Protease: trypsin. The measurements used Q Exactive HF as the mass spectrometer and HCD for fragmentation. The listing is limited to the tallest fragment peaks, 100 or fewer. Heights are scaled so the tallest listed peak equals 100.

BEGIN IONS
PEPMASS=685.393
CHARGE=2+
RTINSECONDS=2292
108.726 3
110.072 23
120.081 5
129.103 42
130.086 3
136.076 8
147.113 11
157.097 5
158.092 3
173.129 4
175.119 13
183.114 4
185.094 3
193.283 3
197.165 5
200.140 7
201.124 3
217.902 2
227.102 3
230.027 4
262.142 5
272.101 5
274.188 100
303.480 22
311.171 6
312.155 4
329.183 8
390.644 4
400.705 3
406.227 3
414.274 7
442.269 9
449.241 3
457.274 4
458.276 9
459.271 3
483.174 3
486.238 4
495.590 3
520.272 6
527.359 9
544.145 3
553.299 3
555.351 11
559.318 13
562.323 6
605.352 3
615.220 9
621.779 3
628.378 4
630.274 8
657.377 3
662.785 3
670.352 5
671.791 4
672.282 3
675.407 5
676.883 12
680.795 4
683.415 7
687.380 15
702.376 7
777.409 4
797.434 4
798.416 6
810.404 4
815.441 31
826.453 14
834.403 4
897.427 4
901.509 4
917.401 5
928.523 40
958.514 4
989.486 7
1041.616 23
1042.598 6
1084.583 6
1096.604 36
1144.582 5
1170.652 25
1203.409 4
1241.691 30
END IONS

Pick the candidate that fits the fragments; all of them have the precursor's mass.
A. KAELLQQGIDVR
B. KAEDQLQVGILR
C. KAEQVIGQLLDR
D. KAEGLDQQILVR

Chosen: A (KAELLQQGIDVR).

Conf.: 99%
Identified fragments: {"274.188": "y2", "928.523": "y8", "1096.604": "b10", "815.441": "y7", "1241.691": "y11", "1170.652": "y10", "1041.616": "y9", "687.380": "y6", "559.318": "y5", "175.119": "y1", "676.883": "prec-NH3++", "555.351": "b5", "442.269": "b4", "527.359": "a5", "329.183": "b3", "683.415": "b6", "200.140": "b2", "414.274": "a4", "311.171": "b3-H2O", "798.416": "y7-NH3", "670.352": "y6-NH3", "312.155": "b3-NH3", "797.434": "y7-H2O", "183.114": "b2-NH3", "158.092": "y1-NH3"}